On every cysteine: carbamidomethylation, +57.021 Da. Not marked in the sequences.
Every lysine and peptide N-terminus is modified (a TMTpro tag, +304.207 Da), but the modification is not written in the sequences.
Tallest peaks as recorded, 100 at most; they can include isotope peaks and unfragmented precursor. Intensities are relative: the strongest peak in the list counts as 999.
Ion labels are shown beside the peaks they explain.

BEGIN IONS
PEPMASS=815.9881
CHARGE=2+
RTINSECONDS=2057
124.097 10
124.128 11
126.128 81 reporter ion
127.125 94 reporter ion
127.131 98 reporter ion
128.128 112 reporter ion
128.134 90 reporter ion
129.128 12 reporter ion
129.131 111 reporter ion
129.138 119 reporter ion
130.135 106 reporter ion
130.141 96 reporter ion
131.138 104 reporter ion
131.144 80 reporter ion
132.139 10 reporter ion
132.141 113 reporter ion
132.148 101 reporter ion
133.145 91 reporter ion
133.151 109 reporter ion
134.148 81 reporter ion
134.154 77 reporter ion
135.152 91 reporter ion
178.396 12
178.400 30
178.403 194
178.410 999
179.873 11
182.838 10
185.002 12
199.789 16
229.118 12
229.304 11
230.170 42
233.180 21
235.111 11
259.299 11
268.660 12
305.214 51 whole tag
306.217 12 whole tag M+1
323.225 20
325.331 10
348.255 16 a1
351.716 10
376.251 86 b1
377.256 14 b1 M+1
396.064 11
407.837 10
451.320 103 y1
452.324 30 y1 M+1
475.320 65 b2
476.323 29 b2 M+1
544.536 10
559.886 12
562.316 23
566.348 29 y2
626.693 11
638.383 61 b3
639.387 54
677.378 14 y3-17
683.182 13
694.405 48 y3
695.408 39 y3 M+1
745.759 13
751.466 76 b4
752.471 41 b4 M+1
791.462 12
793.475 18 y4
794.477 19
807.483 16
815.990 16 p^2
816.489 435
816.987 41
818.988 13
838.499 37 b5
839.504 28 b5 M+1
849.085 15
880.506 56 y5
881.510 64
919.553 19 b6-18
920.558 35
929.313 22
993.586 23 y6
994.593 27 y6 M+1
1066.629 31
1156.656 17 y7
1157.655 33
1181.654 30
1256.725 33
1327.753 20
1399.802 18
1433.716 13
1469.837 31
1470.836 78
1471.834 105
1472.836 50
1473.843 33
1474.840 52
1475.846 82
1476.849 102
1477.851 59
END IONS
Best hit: AVYISVQDK 99%
Mods: only the fixed ones; Precursor mass error: +1.8 ppm; Cleavages seen: 8 of 8; Protein's organism: Homo sapiens; Observed mass: 1629.962 Da; Residues whose order the peaks leave open: none

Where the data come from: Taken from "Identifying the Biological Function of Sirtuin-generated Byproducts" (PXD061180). The sample analysed here came from Homo sapiens. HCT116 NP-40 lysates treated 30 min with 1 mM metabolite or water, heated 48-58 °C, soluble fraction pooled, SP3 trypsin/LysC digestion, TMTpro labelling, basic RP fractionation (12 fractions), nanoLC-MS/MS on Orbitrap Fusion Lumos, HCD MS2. The sample: strain: HCT116; material: cell lysate; extract: soluble fraction after 48-58 °C heat gradient; multiplexed treatments: water control, O-acetyl-ADP-ribose, ADP-ribose, nicotinamide, NAD, AMP (1 mM each). Enzyme used for proteolysis: trypsin. Precursors were fragmented using HCD; instrument: Orbitrap Fusion Lumos.